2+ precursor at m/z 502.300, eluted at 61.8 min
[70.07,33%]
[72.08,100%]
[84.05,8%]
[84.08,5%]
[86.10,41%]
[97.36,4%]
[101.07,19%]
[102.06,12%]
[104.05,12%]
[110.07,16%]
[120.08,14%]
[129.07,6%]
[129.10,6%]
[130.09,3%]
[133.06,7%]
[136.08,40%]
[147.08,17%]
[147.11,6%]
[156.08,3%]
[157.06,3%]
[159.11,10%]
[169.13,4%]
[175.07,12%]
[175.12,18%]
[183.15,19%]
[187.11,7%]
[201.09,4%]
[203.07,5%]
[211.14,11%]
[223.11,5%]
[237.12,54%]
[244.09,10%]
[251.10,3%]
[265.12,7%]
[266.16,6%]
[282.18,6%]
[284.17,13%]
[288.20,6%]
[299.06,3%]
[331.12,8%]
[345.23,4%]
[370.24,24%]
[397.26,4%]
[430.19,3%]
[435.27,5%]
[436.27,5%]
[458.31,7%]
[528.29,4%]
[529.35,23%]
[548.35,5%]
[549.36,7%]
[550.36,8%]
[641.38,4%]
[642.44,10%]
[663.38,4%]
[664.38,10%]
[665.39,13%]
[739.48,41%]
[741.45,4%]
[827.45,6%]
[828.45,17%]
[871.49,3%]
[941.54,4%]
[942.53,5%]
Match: TYPLAIGLR
Est. probability: 99%
Not ruled out: nothing close
Calculated monoisotopic mass: 1002.5862 Da | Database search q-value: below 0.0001 | Protein: Amino acid ABC transporter substrate-binding protein, PAAT family (Pden_4927, A1BBU3) | Location: 216-224 | Taxon: Paracoccus denitrificans | Residues the ladder does not order: T1-Y2, P3-L4
Assigned peaks:
imm P: 70.07
imm L/I: 86.10
imm Y: 136.08
y1+: 175.12
a2+: 237.12
b2+: 265.12
int(PLA): 282.18
y2+: 288.20
y3+: 345.23
y7++: 370.24
y4+: 458.31
y5+: 529.35
y7+: 739.48
Probable second peptide in the scan: VSDQMAEVLMLHK/3 at m/z 500.92, with y1+ 147.11, b2+ 187.11, y2+ 284.17, y3+ 397.26, b4+ 430.19, y4+ 528.29, y5+ 641.38

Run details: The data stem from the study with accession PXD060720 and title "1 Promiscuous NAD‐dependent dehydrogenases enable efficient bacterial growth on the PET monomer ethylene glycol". Sample source (organism): Paracoccus denitrificans SD1. Cell pellets lysed in detergent with heat and sonication, reduced (TCEP), alkylated (iodoacetamide), SP3 cleanup and tryptic digest, C18 desalting; nanoLC C18 reversed-phase, Orbitrap, data-independent acquisition. Experimental condition: material: cells. Cleaved with trypsin. MS2 spectra: HCD, acquired on Orbitrap Exploris 480.